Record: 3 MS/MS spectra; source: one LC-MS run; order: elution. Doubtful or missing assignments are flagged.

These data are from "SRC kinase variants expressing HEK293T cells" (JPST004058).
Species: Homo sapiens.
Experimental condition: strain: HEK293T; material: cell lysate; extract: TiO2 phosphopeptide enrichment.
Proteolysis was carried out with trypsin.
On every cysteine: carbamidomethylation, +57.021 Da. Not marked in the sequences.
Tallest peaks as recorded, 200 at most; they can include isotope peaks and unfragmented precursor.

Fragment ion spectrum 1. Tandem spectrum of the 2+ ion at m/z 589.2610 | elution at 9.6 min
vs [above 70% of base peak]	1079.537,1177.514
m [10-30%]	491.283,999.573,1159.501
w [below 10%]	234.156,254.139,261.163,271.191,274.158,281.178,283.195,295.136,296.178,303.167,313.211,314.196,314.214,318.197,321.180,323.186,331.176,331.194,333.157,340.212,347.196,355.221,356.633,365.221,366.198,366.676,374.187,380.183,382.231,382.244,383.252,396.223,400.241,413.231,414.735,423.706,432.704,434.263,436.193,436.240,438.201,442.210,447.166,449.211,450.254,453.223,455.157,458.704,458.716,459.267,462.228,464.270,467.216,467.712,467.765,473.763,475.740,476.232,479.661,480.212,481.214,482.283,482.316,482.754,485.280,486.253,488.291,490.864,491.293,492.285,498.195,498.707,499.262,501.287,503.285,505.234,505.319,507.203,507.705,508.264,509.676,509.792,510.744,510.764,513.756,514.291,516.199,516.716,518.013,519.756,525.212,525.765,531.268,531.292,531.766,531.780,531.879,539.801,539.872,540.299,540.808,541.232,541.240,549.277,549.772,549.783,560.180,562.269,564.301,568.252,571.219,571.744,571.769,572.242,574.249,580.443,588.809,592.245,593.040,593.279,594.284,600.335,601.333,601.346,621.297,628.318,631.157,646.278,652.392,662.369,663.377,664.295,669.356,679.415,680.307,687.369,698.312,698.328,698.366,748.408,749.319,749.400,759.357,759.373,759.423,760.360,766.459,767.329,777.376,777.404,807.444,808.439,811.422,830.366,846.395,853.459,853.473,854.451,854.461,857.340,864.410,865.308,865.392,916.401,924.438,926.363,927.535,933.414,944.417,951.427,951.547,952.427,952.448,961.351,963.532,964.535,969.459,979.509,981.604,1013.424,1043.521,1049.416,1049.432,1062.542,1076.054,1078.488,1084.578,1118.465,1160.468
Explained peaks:
  296.18 b2-NH3
  303.17 y3-H2O
  313.21 b2
  321.18 y3
  380.18 b6-H3PO4++
  382.23 b3-H3PO4
  423.71 b7-H3PO4++
  434.26 y4
  462.23 y8-H3PO4++
  467.22 b8-H3PO4++
  480.21 b3
  481.21 b3 M+1
  503.29 y5-H3PO4
  507.20 b8-H2O++
  516.20 b8++
  600.34 y6-H3PO4
  601.33 y6-H3PO4 M+1
  646.28 b5-H3PO4
  680.31 y6-H2O
  698.31 y6
  759.37 b6-H3PO4
  767.33 y7-H3PO4
  846.40 b7-H3PO4
  857.34 b6
  865.31 y7
  926.36 b7-H2O
  933.41 b8-H3PO4
  1177.51 precursor
Assignment: RRS[Phospho]PS[Phospho]LSSK, 80%; else RRS[Phospho]PSLSS[Phospho]K, 5%; else something else, 15%
The fragments leave the site open.
Species: Homo sapiens

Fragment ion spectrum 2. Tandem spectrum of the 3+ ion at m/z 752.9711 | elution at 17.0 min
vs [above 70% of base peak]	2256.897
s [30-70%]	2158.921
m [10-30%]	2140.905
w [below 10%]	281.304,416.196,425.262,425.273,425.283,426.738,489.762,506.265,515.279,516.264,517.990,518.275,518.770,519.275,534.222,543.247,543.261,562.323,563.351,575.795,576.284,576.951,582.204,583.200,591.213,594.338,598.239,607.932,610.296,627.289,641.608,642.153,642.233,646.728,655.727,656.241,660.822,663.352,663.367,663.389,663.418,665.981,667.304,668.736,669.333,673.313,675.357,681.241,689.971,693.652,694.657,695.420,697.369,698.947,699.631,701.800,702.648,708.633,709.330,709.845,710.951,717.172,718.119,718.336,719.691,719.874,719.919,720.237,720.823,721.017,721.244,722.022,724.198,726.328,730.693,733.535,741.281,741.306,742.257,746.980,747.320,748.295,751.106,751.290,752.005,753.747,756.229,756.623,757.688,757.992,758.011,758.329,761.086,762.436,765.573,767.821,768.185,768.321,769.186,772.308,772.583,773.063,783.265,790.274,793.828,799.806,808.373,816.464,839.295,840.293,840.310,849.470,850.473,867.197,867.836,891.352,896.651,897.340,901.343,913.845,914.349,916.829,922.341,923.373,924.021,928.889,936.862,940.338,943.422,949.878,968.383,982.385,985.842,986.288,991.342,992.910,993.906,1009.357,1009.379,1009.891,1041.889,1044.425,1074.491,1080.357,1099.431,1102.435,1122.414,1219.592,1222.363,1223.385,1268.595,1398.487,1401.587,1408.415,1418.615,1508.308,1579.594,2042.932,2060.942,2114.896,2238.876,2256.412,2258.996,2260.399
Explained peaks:
  425.26 y3
  543.25 b4
  562.32 y4
  591.21 b10-H2O++
  610.30 y11-H3PO4++
  655.73 b11-H2O++
  660.82 y12-H3PO4++
  663.37 y5
  718.34 y13-H3PO4++
  741.31 b6-H3PO4
  746.98 precursor-H2O+++
  762.44 y6
  839.30 b6
  840.29 b6 M+1
  867.84 b15-H3PO4++
  916.83 b15++
  922.34 b7-H2O
  940.34 b7
  992.91 b17-H3PO4++
  1009.36 b8-H2O
  1041.89 b17++
  1044.43 b9-H3PO4
  1219.59 y11-H3PO4
  1401.59 y12-NH3
  1418.62 y12
  2256.90 precursor
Assignment: REEQT[Phospho]DTSDGES[Phospho]VTHHIR, 10%; else REEQT[Phospho]DTS[Phospho]DGESVTHHIR, 10%; else REEQT[Phospho]DTSDGESVT[Phospho]HHIR, 10%; else REEQTDTS[Phospho]DGES[Phospho]VTHHIR, 5%; else something else, 65%
The fragments leave the site open.

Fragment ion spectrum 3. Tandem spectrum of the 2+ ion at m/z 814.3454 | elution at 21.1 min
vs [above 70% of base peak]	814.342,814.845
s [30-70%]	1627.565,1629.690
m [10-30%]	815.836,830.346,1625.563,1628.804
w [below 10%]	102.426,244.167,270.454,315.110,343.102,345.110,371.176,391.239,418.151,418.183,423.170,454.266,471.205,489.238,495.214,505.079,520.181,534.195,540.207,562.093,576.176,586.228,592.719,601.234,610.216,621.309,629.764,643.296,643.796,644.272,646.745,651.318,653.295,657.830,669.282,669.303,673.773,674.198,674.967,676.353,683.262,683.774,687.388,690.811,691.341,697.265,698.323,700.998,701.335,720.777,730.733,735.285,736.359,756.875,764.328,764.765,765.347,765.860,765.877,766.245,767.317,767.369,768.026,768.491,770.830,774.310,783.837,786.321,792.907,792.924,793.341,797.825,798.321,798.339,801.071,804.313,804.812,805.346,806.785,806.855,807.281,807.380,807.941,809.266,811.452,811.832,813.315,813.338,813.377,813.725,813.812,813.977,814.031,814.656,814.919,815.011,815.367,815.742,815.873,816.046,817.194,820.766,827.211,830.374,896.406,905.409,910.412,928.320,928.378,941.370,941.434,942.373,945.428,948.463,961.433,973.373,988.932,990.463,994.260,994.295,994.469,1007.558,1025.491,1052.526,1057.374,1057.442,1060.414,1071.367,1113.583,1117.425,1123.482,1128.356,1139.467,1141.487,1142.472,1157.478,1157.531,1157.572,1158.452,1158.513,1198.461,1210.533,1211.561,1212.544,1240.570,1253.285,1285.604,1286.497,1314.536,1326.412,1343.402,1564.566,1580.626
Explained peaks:
  315.11 a2
  343.10 b2
  418.15 y2
  471.21 b3
  643.30 y10++
  643.80 y10++ M+1
  669.30 b5
  765.35 precursor-H3PO4++
  798.34 b6
  805.35 precursor-H2O++
  814.34 precursor++
  814.85 precursor++ M+1
  830.35 y6
  941.37 y7-H2O
  942.37 y7-NH3
  994.47 b8
  1060.41 y8
  1139.47 y9-H2O
  1157.48 y9
  1210.53 b10
  1285.60 y10
Assignment: Y[Phospho]VKPTEPVTDY[Phospho]R, 99%
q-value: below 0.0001
Species: Homo sapiens